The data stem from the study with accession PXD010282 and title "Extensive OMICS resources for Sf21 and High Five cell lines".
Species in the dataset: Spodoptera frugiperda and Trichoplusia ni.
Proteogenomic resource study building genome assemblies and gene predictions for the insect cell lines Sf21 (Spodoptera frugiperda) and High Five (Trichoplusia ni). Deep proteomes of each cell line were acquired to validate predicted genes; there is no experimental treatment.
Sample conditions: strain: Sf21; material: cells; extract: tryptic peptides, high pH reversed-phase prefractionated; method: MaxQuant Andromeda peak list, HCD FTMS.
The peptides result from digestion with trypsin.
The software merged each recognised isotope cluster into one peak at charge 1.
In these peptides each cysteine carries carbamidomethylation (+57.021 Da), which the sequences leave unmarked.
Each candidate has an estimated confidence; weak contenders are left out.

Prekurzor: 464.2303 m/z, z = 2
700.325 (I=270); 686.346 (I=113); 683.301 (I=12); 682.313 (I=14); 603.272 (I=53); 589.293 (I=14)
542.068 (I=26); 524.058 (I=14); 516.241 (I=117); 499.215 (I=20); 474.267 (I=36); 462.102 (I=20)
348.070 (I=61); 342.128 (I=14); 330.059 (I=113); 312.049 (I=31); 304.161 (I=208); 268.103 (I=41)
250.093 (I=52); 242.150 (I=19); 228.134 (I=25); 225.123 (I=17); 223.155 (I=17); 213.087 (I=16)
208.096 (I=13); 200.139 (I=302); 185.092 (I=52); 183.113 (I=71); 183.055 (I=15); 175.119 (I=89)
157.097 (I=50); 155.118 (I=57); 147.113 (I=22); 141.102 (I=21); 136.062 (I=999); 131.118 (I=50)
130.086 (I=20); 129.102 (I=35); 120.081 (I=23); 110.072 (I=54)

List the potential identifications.
NLPSPDER, 0.99

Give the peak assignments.
y1 (175.119), a2 (200.139), b2 (228.134), y2 (304.161), int(PDE) (342.128), y4-NH3 (499.215), y4 (516.241), y5 (603.272), y6-H2O (682.313), y6-NH3 (683.301), y6 (700.325)

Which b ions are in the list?
b2.

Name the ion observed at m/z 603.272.
m/z 603.272 represents y5, namely the last 5 residues (SPDER), charge 1+.